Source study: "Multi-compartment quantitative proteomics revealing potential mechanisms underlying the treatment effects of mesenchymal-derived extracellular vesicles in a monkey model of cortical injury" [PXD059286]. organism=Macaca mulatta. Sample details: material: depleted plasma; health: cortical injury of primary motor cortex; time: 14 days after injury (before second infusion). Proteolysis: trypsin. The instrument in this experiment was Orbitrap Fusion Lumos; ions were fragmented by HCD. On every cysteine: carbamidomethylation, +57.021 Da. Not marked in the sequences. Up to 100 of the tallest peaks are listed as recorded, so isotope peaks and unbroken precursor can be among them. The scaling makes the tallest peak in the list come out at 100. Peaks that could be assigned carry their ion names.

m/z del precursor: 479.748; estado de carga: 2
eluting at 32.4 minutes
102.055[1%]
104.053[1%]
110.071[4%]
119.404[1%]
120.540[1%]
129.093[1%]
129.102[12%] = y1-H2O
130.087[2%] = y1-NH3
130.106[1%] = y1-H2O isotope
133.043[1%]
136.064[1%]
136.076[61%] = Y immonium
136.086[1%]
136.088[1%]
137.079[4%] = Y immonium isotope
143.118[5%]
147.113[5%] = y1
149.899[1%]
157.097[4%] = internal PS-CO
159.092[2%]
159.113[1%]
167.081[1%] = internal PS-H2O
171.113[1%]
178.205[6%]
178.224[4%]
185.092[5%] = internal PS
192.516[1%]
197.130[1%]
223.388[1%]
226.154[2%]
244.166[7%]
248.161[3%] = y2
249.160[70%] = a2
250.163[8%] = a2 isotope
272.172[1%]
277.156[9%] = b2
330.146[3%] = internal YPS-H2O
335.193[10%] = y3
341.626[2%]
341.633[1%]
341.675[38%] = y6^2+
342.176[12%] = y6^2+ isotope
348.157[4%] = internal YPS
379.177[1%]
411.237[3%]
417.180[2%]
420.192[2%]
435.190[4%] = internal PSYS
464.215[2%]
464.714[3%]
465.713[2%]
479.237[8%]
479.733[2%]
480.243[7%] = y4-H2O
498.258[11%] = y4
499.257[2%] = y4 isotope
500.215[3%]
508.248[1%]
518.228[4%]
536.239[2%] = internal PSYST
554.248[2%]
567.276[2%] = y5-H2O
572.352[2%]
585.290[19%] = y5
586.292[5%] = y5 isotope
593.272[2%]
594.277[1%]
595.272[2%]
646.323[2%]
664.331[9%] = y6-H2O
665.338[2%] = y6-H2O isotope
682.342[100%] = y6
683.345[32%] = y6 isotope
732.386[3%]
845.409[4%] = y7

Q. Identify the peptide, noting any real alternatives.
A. LYPSYSTK [99%]

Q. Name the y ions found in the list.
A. y1, y2, y3, y4, y5, y6 and y7.

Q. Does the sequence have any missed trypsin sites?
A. There are none.

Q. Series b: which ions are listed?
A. b2.

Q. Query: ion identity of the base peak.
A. Ion: y6. m/z: 682.342. Corresponds to the last 6 residues (PSYSTK), charge 1+.